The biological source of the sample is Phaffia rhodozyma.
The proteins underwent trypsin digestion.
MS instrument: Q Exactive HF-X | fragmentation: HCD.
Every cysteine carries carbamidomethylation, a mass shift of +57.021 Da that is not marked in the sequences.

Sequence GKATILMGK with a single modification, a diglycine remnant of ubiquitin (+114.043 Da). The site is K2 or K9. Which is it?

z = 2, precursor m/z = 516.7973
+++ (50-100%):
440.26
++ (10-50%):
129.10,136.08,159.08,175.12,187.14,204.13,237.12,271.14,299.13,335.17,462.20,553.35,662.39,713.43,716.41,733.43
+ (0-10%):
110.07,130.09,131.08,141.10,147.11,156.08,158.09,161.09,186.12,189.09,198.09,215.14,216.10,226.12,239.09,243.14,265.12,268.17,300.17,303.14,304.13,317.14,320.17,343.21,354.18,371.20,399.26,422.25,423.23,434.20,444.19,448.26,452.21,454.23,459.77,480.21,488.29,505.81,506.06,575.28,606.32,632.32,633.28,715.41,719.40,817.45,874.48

Answer: K2 (GK[+114.0429]ATILMGK). Localization to K2 is in line with y2 at 204.13, y3 at 335.17 and y7 at 733.43; localization to K9 is not.

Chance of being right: 99%
Assigned peaks:
- y1-H2O, 129.10
- y1-NH3, 130.09
- y1, 147.11
- y2-H2O, 186.12
- y2, 204.13
- b2, 300.17
- y3, 335.17
- a3, 343.21
- b3-NH3, 354.18
- b3, 371.20
- int(ATIL), 399.26
- y4, 448.26
- y8 2+, 488.29
- y6, 662.39
- y7-H2O, 715.41
- y7, 733.43
Probable second peptide in the scan: TGGTYIPPAR (2+), giving b2 159.08, y1 175.12, b3 216.10, b4 317.14, y4 440.26, b5 480.21, y5 553.35, y6 716.41, y7 817.45, y8 874.48